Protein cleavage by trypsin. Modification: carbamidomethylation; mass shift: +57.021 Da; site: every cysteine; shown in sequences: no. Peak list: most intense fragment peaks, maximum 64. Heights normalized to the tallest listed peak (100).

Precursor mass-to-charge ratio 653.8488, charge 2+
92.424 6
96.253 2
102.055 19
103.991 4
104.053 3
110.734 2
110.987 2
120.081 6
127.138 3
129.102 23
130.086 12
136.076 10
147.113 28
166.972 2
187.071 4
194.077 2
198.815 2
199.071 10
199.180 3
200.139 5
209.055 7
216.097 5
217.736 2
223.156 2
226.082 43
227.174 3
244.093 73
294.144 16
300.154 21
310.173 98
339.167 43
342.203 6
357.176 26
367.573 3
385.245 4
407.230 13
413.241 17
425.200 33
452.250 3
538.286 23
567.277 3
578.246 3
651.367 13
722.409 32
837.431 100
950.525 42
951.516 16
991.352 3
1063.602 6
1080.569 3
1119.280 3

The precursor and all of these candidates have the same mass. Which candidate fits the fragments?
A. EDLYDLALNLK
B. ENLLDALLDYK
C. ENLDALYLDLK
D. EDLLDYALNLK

ENLLDALLDYK, choice B. For the b and y ions, the match counts are 1 for A, 11 for B, 6 for C and 1 for D.

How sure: 0.99
Interpreted peaks: 102.055 [a1], 129.102 [y1-H2O], 130.086 [y1-NH3], 136.076 [Y immonium], 147.113 [y1], 187.071 [internal-DA], 199.180 [internal-LL-CO], 216.097 [a2], 226.082 [b2-H2O], 227.174 [internal-LL], 244.093 [b2], 300.154 [internal-LDA], 310.173 [y2], 339.167 [b3-H2O], 342.203 [internal-LLD], 357.176 [b3], 413.241 [internal-LLDA], 425.200 [y3], 452.250 [b4-H2O], 538.286 [y4], 567.277 [b5-H2O], 651.367 [y5], 722.409 [y6], 837.431 [y7], 950.525 [y8], 1063.602 [y9]